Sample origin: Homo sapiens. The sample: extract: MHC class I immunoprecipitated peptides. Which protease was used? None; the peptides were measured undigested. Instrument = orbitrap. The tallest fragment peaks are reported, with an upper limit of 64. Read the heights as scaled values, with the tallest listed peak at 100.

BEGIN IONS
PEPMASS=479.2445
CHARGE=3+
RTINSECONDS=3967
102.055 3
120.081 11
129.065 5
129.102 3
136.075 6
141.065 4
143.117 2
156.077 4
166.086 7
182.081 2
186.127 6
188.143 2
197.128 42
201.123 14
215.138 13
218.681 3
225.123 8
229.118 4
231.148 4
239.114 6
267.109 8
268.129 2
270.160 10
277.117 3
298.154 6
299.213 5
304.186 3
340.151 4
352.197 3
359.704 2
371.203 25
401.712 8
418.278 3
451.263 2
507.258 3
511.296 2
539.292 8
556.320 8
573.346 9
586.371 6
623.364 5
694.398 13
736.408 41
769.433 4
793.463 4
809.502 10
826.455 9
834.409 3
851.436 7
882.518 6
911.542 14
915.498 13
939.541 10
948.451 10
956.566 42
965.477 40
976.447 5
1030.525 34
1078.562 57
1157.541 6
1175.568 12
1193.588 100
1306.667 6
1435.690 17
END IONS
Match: ELDLNDERLRY
Estimated confidence: secure, 99%
Error: +0.9 ppm; Intensity explained: 46%; Backbone bonds with an ion: 9 of 10; Protein: Unconventional myosin-Va (MYO5A, Q9Y4I1); Position in protein: 1068-1078; Organism: Homo sapiens; Precursor neutral mass: 1434.712 Da; Order taken from the database: L9-R10
Fragment matches: 102.055: a1, 136.075: immonium Y, 182.081: y1, 201.123: int. LD-CO, 215.138: a2, 225.123: b2-H2O, 229.118: int. LD, 304.186: y4^2, 340.151: b3-H2O, 359.704: y5-H2O^2, 451.263: y3, 736.408: y5, 834.409: y6-NH3, 851.436: y6, 948.451: y7-NH3, 965.477: y7, 1078.562: y8, 1175.568: y9-H2O, 1193.588: y9, 1306.667: y10